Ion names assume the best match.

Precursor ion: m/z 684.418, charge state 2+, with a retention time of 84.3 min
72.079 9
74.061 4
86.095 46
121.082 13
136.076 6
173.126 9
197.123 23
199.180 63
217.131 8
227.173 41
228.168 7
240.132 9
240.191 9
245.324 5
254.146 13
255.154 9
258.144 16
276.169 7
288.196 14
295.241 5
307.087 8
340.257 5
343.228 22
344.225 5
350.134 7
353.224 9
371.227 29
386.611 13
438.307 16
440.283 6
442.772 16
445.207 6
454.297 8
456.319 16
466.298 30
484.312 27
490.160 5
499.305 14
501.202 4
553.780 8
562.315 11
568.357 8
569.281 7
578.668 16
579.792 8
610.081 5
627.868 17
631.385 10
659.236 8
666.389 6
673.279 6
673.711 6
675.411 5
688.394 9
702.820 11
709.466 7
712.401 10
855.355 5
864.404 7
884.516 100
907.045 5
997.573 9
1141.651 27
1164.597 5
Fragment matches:
631.385 → y5
688.394 → y6 +G
884.516 → y8 +PV
499.305 → y9++ +L
1141.651 → y11 +GS
627.868 → y12++ +I
227.173 → b2 +II
371.227 → b4 +GS
484.312 → b5 +L
353.224 → b4-H2O
466.298 → b5-H2O
199.180 → a2
456.319 → a5
675.411 → parent-H2O++
240.132 → int IGS-H2O
258.144 → int IGS
72.079 → imm. V
74.061 → imm. T
86.095 → imm. L/I
Sequences that fit:
  IIGSLPVGLTELR (almost certain, 99%)
Modifications: none | Chemical formula: C62H110N16O18 | Theoretical neutral mass: 1366.8184 Da | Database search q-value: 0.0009 | Protein match: Polygalacturonase inhibitor (L484_028061, W9SWB8) | Location: 275-287 | Order not fixed by the main ion series: G3-S4, P6-V7, L9-R13

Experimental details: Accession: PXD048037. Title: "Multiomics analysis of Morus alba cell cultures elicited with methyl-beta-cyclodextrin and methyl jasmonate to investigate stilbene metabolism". The sample comes from Morus alba. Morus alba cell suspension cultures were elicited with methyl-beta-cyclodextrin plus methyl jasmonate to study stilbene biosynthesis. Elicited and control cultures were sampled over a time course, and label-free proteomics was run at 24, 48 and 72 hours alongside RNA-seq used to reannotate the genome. Recorded for this sample: material: suspension culture cells; extract: total protein, phenol extraction, tryptic digest. Protease for the digest: trypsin. The spectra come from 6550 iFunnel Q-TOF LC/MS, and fragmentation was by CID.